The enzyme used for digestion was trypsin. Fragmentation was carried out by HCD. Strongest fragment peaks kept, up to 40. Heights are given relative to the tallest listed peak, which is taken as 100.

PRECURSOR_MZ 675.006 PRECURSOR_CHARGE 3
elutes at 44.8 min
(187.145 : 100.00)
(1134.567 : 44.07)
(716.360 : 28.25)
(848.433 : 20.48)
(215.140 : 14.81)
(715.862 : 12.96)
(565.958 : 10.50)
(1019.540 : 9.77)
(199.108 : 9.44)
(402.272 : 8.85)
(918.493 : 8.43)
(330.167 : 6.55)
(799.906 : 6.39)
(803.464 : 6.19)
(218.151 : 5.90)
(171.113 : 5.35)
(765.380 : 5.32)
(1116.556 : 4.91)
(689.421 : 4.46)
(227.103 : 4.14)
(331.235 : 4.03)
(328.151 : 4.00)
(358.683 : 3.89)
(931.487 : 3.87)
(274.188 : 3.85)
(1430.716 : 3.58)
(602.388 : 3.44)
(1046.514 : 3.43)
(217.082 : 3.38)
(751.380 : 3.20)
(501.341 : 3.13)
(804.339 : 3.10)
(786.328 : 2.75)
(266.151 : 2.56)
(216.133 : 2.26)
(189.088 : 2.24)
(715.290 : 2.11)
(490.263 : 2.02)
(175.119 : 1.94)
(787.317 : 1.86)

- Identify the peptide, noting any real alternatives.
  TPEPPAPSSIDSKPESEVR
Conf.: very strong, 99%

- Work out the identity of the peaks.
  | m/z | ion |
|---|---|
| 171.113 | a2+ |
| 175.119 | y1+ |
| 199.108 | b2+ |
| 266.151 | PPA internal |
| 274.188 | y2+ |
| 328.151 | b3+ |
| 358.683 | y6++ |
| 490.263 | y4+ |
| 565.958 | y16+++ |
| 715.862 | y13++ |
| 716.360 | y6+ |
| 751.380 | y14++ |
| 799.906 | y15++ |
| 848.433 | y16++ |
| 931.487 | y8+ |
| 1046.514 | y9+ |
| 1430.716 | y13+ |